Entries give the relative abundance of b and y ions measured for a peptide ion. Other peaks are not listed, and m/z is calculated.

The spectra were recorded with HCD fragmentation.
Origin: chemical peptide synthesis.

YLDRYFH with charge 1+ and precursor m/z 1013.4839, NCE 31
156.077 52 y1
277.155 18 b2
303.145 56 y2
392.182 8 b3
466.208 26 y3
548.283 82 b4
622.310 100 y4
711.346 21 b5
737.337 7 y5
858.414 41 b6

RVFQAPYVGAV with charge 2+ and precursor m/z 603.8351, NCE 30
118.086 53 y1
189.123 25 y2
246.145 14 y3
301.674 11 b5^2+
350.200 37 b6^2+
431.732 11 b7^2+
481.266 19 b8^2+
509.777 32 b9^2+
531.304 14 b4
545.296 13 b10^2+
602.341 74 b5
605.329 11 y6
862.457 100 b7
961.525 52 b8
1018.547 58 b9
1089.584 25 b10

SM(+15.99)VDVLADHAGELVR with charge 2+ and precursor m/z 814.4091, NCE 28
175.119 14 y1
235.075 52 b2
274.187 5 y2
334.143 12 b3
387.271 10 y3
391.219 1 y7^2+
448.733 1 y8^2+
449.170 42 b4
484.251 14 y9^2+
516.314 1 y4
540.793 11 y10^2+
548.238 24 b5
573.336 19 y5
590.328 22 y11^2+
644.373 22 y6
647.841 19 y12^2+
661.323 11 b6
697.375 36 y13^2+
732.360 7 b7
770.893 4 y14^2+
781.432 55 y7
847.387 1 b8
896.458 51 y8
967.496 100 y9
984.445 6 b9
1055.483 6 b10
1080.580 88 y10
1112.504 1 b11
1179.648 27 y11
1241.547 4 b12
1294.675 41 y12
1354.631 2 b13
1393.743 20 y13
1453.699 4 b14

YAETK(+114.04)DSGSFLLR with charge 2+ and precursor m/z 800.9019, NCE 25
175.119 26 y1
235.108 35 b2
288.203 19 y2
364.150 22 b3
401.287 13 y3
465.198 15 b4
548.355 9 y4
568.807 15 y9^2+
619.330 68 y10^2+
635.388 6 y5
683.852 61 y11^2+
692.409 27 y6
707.336 36 b5
719.370 41 y12^2+
779.441 58 y7
822.363 23 b6
894.468 100 y8
909.395 10 b7
966.416 4 b8
1136.606 60 y9
1200.517 6 b10
1237.654 40 y10
1313.601 7 b11
1366.696 17 y11
1426.685 14 b12

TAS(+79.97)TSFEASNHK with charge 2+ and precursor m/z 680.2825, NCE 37
147.113 29 y1
173.092 58 b2
284.172 62 y2
340.090 6 b3
343.167 18 y6^2+
398.215 28 y3
416.701 7 y7^2+
460.217 7 y8^2+
485.247 55 y4
510.741 3 y9^2+
556.284 100 y5
685.326 90 y6
832.395 82 y7
919.427 83 y8
1020.474 24 y9
1187.473 3 y10

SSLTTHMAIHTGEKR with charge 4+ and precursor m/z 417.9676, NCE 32
175.071 21 b2
175.119 64 y1
295.666 6 y5^2+
303.214 38 y2
364.196 19 y6^2+
393.873 28 y10^3+
420.738 7 y7^2+
427.556 22 y11^3+
432.257 4 y3
456.257 12 y8^2+
461.238 19 y12^3+
489.278 38 y4
498.933 6 y13^3+
521.777 36 y9^2+
590.326 100 y5
640.830 24 y11^2+
691.354 19 y12^2+
727.385 40 y6
840.469 14 y7
911.506 28 y8
1042.546 20 y9

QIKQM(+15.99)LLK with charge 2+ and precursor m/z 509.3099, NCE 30
147.113 100 y1
242.150 10 b2
260.197 53 y2
323.173 3 b5^2+
370.245 4 b3
373.281 10 y3
379.715 5 b6^2+
388.739 22 y6^2+
436.257 7 b7^2+
445.281 5 y7^2+
520.316 16 y4
645.339 4 b5
648.375 34 y5
758.423 5 b6
776.470 68 y6
889.554 5 y7

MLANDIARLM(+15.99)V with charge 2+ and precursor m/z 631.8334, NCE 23
118.086 10 y1
245.132 61 b2
265.122 17 y2
316.169 27 b3
378.206 13 y3
430.212 12 b4
499.776 9 b9^2+
509.771 11 y9^2+
534.307 23 y4
545.239 16 b5
566.313 22 y10^2+
573.294 38 b10^2+
605.344 53 y5
718.428 21 y6
833.455 38 y7
885.461 15 b8
947.498 53 y8
998.545 22 b9
1018.535 100 y9

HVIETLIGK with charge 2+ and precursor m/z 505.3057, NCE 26
147.113 8 y1
204.134 42 y2
237.135 71 b2
317.218 14 y3
350.219 7 b3
430.302 3 y4
479.261 5 b4
531.350 7 y5
580.309 9 b5
660.393 10 y6
693.393 27 b6
773.477 100 y7
806.477 17 b7
863.499 5 b8
872.545 30 y8

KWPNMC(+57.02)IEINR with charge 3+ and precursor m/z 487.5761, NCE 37
158.094 6 b2^2+
175.119 26 y1
289.162 14 y2
315.182 9 b2
329.163 3 b5^2+
402.246 44 y3
412.234 1 b3
526.277 36 b4
531.289 100 y4
644.373 65 y5
657.318 10 b5
804.403 23 y6
817.348 6 b6
935.444 4 y7
1049.487 1 y8